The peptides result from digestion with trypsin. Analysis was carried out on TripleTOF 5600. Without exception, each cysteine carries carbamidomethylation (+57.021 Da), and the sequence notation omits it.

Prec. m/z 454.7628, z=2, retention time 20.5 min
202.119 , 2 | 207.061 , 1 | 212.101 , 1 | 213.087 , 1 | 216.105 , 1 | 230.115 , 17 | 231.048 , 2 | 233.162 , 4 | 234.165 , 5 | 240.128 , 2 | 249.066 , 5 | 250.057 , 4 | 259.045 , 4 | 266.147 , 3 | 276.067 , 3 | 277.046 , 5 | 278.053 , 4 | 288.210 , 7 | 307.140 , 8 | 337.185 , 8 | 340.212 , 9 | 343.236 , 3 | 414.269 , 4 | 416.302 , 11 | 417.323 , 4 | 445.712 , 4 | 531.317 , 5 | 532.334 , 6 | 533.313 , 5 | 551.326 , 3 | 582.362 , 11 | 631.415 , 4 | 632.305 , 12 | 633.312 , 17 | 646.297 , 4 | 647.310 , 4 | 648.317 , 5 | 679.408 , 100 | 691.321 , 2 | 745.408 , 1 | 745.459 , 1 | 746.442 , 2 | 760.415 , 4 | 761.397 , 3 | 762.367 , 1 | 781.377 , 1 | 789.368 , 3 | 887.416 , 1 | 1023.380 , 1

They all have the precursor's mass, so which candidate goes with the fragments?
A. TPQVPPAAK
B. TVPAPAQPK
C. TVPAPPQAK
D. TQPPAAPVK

Answer: D, TQPPAAPVK.

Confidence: good, 95%
Fragment matches: 343.236 (y3); 414.269 (y4); 582.362 (y6); 679.408 (y7); 340.212 (y7(2+)); 230.115 (b2); 212.101 (b2-H2O); 213.087 (b2-NH3); 202.119 (a2); 533.313 (internal PPAAPV)